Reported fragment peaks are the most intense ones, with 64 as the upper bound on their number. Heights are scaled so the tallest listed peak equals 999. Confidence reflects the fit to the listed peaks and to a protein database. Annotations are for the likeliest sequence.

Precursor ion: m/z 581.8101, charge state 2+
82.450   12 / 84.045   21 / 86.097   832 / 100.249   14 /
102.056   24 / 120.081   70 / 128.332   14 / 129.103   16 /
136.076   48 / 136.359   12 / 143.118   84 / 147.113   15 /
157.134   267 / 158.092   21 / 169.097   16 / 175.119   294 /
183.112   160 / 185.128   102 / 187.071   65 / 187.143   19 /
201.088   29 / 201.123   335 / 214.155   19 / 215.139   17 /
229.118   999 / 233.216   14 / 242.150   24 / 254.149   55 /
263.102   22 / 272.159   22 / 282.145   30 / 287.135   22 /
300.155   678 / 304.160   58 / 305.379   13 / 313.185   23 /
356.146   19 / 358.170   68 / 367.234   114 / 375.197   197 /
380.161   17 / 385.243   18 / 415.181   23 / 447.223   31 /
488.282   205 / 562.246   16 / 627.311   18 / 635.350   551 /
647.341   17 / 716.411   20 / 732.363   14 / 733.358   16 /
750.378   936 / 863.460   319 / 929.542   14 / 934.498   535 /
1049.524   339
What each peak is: 175.119: y1; 304.160: y2; 375.197: y3; 488.282: y4; 635.350: y5; 750.378: y6; 863.460: y7; 934.498: y8; 1049.524: y9; 229.118: b2; 300.155: b3; 158.092: y1-17; 287.135: y2-17; 358.170: y3-17; 732.363: y6-18; 282.145: b3-18; 201.123: a2; 272.159: a3; 157.134: int AL-28; 185.128: int AL; 187.071: int DA; 201.088: int AE; 263.102: int DF; 415.181: int DALD; 447.223: int ALDF; 84.045: E-18 immonium; 86.097: L/I immonium; 102.056: E immonium; 120.081: F immonium
Peptide: LDALDFIAER (99%)
Modified residues: none
Intensity explained: 89%
Bond coverage: 9 of 9
Species: Verticillium dahliae
Measured neutral mass: 1161.606 Da
Stretches of unproven order: none

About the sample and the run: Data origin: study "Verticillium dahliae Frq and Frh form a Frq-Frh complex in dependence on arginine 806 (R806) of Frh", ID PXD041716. Sample organism: Verticillium dahliae JR2. Sample conditions: strain: JR2; material: mycelium; medium: simulated xylem medium; time: 2 days; extract: GFP pull-down eluate. The digestion used trypsin. Acquired on Q Exactive HF. Peaks come from MaxQuant's processed lists, in which most multiply charged fragments are given as 1+.